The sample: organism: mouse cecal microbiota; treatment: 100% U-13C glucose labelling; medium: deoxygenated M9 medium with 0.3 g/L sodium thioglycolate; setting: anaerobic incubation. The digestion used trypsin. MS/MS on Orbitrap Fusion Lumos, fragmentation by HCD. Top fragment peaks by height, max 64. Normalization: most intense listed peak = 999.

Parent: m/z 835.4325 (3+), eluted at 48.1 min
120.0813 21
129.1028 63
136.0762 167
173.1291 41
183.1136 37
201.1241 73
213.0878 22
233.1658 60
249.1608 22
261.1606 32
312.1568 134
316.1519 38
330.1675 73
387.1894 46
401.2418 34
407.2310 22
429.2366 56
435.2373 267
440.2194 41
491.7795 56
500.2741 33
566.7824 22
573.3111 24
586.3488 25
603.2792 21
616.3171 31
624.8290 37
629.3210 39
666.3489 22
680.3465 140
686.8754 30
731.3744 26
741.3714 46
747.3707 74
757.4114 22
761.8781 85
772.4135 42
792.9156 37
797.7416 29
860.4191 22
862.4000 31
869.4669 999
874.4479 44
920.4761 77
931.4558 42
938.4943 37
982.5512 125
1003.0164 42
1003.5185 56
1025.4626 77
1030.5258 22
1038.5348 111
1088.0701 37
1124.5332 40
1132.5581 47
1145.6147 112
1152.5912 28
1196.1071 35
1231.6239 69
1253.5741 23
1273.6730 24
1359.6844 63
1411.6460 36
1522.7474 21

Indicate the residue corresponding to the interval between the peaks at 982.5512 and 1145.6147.
Gap 163.0635: tyrosine (Y), residue mass 163.0633.

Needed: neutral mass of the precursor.
The m/z less the proton mass (1.00728), all multiplied by 3, is 2503.276 Da.

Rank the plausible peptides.
ISEVAEKYPDVQYLPGERPWK - 99%

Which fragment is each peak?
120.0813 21 ?
129.1028 63 y1-H2O
136.0762 167 imm. Y
173.1291 41 a2
183.1136 37 b2-H2O
201.1241 73 b2
213.0878 22 int(PD)
233.1658 60 ?
249.1608 22 ?
261.1606 32 ?
312.1568 134 b3-H2O
316.1519 38 int(SEV)
330.1675 73 b3
387.1894 46 int(SEVA)
401.2418 34 a4
407.2310 22 ?
429.2366 56 b4
435.2373 267 y7²⁺
440.2194 41 int(PDVQ)
491.7795 56 y8²⁺
500.2741 33 b5
566.7824 22 b10²⁺
573.3111 24 y9²⁺
586.3488 25 y4
603.2792 21 int(PDVQY)
616.3171 31 b11²⁺
624.8290 37 ?
629.3210 39 b6
666.3489 22 ?
680.3465 140 b12²⁺
686.8754 30 y11²⁺
731.3744 26 ?
741.3714 46 ?
747.3707 74 ?
757.4114 22 b7
761.8781 85 b13²⁺
772.4135 42 y6
792.9156 37 y13²⁺
797.7416 29 y20³⁺
860.4191 22 ?
862.4000 31 ?
869.4669 999 y7
874.4479 44 y14²⁺
920.4761 77 b8
931.4558 42 ?
938.4943 37 y15²⁺
982.5512 125 y8
1003.0164 42 y16²⁺
1003.5185 56 y16²⁺ M+1
1025.4626 77 ?
1030.5258 22 ?
1038.5348 111 y17²⁺
1088.0701 37 y18²⁺
1124.5332 40 ?
1132.5581 47 b10
1145.6147 112 y9
1152.5912 28 y19²⁺
1196.1071 35 y20²⁺
1231.6239 69 b11
1253.5741 23 ?
1273.6730 24 y10
1359.6844 63 b12
1411.6460 36 ?
1522.7474 21 b13
Probably mixed in: IFSAEVYDPENPYK, 2+, precursor 836.40. Ions: b2 261.1606, y3 407.2310, y6 747.3707, y7 862.4000, y8 1025.4626, y9 1124.5332, y10 1253.5741, y12 1411.6460